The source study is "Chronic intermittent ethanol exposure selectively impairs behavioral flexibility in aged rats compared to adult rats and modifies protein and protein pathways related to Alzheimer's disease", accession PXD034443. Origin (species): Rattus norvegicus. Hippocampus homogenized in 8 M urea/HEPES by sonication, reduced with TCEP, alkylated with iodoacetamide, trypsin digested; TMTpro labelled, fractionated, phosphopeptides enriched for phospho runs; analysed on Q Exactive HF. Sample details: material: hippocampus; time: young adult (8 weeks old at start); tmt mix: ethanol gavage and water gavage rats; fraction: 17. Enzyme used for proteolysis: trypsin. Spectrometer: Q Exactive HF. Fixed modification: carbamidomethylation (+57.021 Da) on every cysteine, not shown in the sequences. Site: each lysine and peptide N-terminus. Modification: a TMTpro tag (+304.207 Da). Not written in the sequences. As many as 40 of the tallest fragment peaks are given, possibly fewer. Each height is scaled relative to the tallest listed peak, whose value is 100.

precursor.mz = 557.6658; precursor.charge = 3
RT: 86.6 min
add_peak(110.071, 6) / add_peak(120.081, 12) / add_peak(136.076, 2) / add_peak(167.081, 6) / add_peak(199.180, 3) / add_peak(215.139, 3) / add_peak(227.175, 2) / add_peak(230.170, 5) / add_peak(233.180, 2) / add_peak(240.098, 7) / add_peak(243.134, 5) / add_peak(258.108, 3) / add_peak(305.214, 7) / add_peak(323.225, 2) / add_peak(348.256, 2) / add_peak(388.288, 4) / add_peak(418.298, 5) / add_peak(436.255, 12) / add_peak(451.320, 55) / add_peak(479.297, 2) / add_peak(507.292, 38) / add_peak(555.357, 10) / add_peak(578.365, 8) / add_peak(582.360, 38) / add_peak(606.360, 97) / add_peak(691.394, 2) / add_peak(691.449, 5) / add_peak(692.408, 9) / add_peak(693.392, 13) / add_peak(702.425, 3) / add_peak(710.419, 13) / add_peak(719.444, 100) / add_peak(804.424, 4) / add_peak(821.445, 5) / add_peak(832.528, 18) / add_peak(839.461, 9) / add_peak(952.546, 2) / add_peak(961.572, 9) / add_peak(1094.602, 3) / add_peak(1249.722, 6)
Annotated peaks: {"int(LL-CO)": 199.180, "int(LE-CO)": 215.139, "int(LL)": 227.175, "int(EQ-H2O)": 240.098, "int(LE)": 243.134, "int(EQ)": 258.108, "intact tag": 305.214, "b1": 436.255, "y1": 451.320, "a2": 479.297, "b2": 507.292, "a3": 578.365, "y2": 582.360, "b3": 606.360, "a4": 691.449, "y3-H2O": 692.408, "y3-NH3": 693.392, "y3": 710.419, "b4": 719.444, "y4-H2O": 821.445, "b5": 832.528, "y4": 839.461, "y5": 952.546, "b6": 961.572}
Proposed sequence: MAVLLEQMK
Confidence: 0.99
Close rivals: none
Modified residues: only the fixed ones | Formula: C62[13C]14H133N13[15N]4O19S2 | Error: -0.0 ppm | Cleavages seen: 8 of 8 | From protein: Nuclear autoantigenic sperm protein (Nasp, Q66HD3) | Species: Rattus norvegicus | Neutral mass: 1669.976 Da